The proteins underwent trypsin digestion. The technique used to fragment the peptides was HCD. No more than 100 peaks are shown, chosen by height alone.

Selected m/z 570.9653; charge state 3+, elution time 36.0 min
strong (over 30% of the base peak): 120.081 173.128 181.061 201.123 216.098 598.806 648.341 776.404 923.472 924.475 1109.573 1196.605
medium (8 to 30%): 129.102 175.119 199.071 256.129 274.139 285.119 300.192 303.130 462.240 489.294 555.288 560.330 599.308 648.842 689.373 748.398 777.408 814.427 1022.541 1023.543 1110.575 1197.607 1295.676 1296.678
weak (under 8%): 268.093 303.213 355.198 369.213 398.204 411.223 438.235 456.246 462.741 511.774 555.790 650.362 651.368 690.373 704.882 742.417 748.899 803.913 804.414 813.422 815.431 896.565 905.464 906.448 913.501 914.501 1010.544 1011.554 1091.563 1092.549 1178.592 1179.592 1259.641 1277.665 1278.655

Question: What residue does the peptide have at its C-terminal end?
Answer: Arginine, written R.

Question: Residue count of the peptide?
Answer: Length: 15 residues.

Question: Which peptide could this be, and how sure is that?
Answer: SQSIVSSVFSEAWKR
P(correct): 99%

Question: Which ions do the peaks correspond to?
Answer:
120.081  immonium F
173.128  internal-SI-CO
175.119  y(1)
199.071  b(2)-NH3
201.123  internal-SI
216.098  b(2)
256.129  internal-VSS-H2O
274.139  internal-VSS
285.119  b(3)-H2O
300.192  internal-SIV
303.130  b(3)
303.213  y(2)
398.204  b(4)-H2O
462.240  y(7)++
462.741  y(7)++ iso1
489.294  y(3)
511.774  y(8)++
555.288  y(9)++
555.790  y(9)++ iso1
560.330  y(4)
598.806  y(10)++
599.308  y(10)++ iso1
648.341  y(11)++
648.842  y(11)++ iso1
689.373  y(5)
690.373  y(5) iso1
704.882  y(12)++
748.398  y(13)++
748.899  y(13)++ iso1
776.404  y(6)
777.408  y(6) iso1
803.913  y(14)-NH3++
804.414  y(14)-NH3++ iso1
905.464  y(7)-H2O
906.448  y(7)-NH3
923.472  y(7)
924.475  y(7) iso1
1022.541  y(8)
1023.543  y(8) iso1
1091.563  y(9)-H2O
1092.549  y(9)-NH3
1109.573  y(9)
1110.575  y(9) iso1
1178.592  y(10)-H2O
1179.592  y(10)-H2O iso1
1196.605  y(10)
1197.607  y(10) iso1
1277.665  y(11)-H2O
1278.655  y(11)-NH3
1295.676  y(11)
1296.678  y(11) iso1

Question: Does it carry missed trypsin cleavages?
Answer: The missed-cleavage count is 1, with no cut after K14.